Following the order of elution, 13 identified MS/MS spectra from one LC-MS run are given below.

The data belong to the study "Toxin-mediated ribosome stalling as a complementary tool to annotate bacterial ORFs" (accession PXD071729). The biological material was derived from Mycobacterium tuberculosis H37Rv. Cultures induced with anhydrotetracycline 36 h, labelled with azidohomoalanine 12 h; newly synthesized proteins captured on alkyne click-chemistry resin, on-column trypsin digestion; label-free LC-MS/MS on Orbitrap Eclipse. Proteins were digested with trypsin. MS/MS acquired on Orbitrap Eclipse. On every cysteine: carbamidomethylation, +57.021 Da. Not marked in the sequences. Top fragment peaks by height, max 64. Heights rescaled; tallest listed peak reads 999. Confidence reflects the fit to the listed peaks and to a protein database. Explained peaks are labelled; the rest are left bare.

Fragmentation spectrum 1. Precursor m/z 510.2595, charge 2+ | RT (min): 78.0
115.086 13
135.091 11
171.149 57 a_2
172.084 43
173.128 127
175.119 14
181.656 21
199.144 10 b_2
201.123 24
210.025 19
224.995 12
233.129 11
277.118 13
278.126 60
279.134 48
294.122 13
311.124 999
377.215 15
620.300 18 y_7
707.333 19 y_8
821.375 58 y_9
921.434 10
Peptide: VVNSSQGGGSK (prob. 90%)
Matched intensity: 10% | Observed mass: 1018.504 Da

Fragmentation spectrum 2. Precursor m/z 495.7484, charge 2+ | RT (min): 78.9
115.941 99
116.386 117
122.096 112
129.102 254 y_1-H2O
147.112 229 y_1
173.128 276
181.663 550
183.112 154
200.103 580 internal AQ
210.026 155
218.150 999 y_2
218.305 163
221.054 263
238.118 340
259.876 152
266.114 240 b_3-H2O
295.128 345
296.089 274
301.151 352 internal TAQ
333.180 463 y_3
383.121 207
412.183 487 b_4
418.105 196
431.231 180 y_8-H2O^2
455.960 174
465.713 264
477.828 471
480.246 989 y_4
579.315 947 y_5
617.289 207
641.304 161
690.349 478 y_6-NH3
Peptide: [Gln->pyro-Glu]-QTAQVFDAK (prob. 99%)
Matched intensity: 57% | Observed mass: 989.482 Da

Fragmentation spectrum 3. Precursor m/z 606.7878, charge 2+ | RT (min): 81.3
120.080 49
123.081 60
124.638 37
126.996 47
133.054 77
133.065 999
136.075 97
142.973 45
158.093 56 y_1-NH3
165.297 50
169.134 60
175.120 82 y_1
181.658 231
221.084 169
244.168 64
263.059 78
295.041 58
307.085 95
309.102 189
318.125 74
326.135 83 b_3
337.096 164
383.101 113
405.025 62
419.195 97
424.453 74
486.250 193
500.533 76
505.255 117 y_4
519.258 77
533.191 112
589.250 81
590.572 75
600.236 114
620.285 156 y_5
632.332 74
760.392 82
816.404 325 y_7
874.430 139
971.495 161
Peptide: [Gln->pyro-Glu]-QDVAPVDGCIR (prob. 99%)
Matched intensity: 16% | Observed mass: 1211.561 Da

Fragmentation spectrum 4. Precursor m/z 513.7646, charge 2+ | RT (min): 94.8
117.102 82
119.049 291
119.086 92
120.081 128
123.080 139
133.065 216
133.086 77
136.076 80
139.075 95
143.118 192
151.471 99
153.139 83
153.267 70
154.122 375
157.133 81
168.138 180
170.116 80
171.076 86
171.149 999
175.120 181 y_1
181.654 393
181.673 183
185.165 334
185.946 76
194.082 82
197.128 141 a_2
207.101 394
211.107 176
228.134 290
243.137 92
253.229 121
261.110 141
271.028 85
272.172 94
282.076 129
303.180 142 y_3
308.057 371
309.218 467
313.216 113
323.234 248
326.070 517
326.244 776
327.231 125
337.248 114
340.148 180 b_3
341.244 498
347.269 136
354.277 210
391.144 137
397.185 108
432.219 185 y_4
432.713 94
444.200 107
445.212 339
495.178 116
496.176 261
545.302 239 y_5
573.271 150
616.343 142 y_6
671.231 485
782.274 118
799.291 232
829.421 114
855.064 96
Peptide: [Gln->pyro-Glu]-QIDAALEAGR (prob. 90%)
Matched intensity: 9% | Observed mass: 1025.515 Da

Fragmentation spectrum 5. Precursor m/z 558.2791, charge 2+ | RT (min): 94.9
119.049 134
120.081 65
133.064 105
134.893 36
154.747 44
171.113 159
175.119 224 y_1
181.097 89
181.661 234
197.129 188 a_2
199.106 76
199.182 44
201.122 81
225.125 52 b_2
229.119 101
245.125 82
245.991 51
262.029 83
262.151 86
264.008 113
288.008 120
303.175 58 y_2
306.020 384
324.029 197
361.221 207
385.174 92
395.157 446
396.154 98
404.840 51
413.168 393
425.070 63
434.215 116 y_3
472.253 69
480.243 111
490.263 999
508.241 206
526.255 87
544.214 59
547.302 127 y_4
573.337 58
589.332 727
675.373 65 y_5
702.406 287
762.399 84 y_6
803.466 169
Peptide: [Gln->pyro-Glu]-QIESQLMQR (prob. 90%)
Matched intensity: 12% | Observed mass: 1114.544 Da

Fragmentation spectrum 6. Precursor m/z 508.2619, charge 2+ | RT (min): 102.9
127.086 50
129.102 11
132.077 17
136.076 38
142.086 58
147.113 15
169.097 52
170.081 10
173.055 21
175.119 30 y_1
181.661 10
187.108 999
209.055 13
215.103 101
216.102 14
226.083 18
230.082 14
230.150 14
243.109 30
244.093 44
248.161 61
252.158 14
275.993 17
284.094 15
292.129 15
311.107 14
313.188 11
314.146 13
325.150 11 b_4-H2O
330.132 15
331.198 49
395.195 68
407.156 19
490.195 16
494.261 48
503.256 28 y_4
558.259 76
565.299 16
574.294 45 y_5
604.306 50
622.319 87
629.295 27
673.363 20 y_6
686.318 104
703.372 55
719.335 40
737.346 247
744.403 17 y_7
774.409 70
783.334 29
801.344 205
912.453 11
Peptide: EAAAVAAEQR (prob. 90%)
Matched intensity: 5% | Observed mass: 1014.509 Da
Further peaks fit a co-eluting peptide: DVDGAYM[Oxidation]TK, charge 2, m/z 508.22; its peaks: y_1 147.11, b_2 215.10, y_2 248.16, b_3 330.13, y_3 395.20, y_4 558.26, y_5 629.30, y_6 686.32, y_7 801.34

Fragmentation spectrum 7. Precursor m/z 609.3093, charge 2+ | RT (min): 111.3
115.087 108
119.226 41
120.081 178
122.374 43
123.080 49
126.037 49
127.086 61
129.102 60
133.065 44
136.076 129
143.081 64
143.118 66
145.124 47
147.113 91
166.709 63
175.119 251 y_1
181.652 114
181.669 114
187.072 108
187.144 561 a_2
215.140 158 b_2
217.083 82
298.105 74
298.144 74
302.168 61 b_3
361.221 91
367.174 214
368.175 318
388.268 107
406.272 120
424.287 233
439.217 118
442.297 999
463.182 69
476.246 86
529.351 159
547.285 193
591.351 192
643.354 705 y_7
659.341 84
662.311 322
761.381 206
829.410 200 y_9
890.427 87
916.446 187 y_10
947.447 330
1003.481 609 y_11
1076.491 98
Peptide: TLSSGEPSAVGGR (prob. 90%)
Matched intensity: 32% | Observed mass: 1216.604 Da
Further peaks fit a co-eluting peptide: AAEGEVDADSVR, charge 2, m/z 609.78; its peaks: b_2 143.08, y_3 361.22, y_4 476.25, y_5 547.29, y_6 662.31, y_7 761.38, y_9 947.45

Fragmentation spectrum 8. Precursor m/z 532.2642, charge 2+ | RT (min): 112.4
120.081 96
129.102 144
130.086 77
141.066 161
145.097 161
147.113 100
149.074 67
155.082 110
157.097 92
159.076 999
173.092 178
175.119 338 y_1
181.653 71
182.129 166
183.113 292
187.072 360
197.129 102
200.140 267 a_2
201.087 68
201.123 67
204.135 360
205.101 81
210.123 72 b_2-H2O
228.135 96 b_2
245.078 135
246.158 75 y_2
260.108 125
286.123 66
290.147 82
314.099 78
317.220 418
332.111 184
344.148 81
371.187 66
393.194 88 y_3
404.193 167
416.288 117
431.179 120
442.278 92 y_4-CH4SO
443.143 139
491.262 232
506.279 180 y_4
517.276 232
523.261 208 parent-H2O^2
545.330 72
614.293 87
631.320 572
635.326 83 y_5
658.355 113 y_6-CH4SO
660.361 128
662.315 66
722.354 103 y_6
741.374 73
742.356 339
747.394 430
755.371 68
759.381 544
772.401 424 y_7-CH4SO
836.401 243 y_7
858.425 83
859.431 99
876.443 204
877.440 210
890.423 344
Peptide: QVNSELM[Oxidation]AR (prob. 90%)
Matched intensity: 20% | Observed mass: 1062.514 Da

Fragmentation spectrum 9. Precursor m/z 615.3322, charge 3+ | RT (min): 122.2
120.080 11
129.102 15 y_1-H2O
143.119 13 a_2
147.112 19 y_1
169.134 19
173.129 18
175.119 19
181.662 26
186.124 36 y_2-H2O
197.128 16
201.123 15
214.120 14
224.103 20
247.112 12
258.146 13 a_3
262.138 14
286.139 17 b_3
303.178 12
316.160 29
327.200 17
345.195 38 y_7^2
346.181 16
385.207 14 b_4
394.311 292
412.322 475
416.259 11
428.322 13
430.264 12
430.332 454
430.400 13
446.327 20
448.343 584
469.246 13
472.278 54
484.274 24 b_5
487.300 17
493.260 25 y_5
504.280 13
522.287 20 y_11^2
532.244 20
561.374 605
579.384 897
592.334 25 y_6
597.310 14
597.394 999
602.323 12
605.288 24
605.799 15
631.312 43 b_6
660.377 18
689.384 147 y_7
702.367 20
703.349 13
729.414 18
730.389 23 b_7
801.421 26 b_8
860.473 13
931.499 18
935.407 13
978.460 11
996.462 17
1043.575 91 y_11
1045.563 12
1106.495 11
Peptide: VADVVM[Oxidation]VAPGSIPVTTSGK (prob. 90%)
Matched intensity: 11% | Observed mass: 1842.975 Da

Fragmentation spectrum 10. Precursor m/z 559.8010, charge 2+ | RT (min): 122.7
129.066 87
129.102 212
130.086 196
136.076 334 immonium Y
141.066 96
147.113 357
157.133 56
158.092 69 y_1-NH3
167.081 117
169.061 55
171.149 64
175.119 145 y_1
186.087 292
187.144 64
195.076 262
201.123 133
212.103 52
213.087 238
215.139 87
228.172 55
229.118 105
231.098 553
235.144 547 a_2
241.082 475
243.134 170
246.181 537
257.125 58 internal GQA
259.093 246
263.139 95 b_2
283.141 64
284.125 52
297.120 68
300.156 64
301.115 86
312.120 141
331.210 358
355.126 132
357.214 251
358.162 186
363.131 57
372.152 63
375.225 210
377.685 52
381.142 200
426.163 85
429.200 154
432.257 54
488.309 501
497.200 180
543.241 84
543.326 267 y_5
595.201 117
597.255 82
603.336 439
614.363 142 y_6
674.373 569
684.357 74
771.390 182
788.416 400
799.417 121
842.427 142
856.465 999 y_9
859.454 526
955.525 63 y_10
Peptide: YVGGQAPALSR (prob. 99%)
Matched intensity: 21% | Observed mass: 1117.587 Da

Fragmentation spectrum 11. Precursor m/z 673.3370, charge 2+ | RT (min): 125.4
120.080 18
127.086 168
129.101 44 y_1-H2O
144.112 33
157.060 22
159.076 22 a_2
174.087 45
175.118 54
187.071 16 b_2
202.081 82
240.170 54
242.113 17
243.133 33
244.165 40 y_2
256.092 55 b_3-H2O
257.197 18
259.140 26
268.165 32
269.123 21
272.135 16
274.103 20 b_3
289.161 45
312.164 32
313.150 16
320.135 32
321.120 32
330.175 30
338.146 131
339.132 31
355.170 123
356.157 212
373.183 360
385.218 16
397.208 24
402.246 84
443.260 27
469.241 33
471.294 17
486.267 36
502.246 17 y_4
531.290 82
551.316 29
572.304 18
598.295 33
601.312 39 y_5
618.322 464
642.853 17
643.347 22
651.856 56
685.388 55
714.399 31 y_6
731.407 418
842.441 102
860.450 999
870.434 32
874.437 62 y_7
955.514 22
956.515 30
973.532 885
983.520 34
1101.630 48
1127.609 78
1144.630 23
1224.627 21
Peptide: DASVVCIVEEPK (prob. 90%)
Matched intensity: 6% | Observed mass: 1344.659 Da

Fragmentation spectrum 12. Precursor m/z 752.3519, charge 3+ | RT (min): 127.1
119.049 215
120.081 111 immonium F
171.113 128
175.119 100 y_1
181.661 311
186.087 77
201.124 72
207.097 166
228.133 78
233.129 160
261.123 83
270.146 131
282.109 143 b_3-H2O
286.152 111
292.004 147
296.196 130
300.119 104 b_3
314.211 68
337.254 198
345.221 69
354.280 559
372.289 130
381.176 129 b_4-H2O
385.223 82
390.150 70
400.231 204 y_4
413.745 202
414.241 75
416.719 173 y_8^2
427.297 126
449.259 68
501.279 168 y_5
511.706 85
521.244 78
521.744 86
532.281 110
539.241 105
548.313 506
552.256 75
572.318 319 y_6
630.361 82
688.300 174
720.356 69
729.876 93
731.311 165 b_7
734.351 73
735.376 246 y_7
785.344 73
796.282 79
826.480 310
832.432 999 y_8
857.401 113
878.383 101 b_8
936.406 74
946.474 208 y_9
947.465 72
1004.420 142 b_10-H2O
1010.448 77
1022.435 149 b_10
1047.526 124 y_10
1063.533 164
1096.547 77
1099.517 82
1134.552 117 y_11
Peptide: DPSVMNSFGSVSTNPYATGPAR (prob. 99%)
Matched intensity: 38% | Observed mass: 2254.034 Da

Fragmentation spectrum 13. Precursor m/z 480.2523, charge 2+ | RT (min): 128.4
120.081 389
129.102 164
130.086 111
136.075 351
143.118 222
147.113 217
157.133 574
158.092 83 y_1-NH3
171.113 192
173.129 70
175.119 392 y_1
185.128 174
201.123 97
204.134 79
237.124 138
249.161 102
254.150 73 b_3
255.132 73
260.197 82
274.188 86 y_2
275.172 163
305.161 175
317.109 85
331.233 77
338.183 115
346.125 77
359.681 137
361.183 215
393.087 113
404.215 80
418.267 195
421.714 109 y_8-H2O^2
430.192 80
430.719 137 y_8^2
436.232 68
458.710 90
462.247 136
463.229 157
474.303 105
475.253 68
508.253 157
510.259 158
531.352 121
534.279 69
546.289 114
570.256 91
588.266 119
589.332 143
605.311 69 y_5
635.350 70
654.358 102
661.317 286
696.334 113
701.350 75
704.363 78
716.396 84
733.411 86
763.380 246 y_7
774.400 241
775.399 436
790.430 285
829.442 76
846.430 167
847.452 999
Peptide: VPGTAMEVR (prob. 90%)
Matched intensity: 11% | Observed mass: 958.490 Da
Further peaks fit a co-eluting peptide: ALIDAAEAGK, charge 2, m/z 479.76; its peaks: y_1 147.11, b_2 185.13, y_2 204.13, y_3 275.17, y_4 404.22, y_5 475.25, y_6 546.29, y_7 661.32, y_8 774.40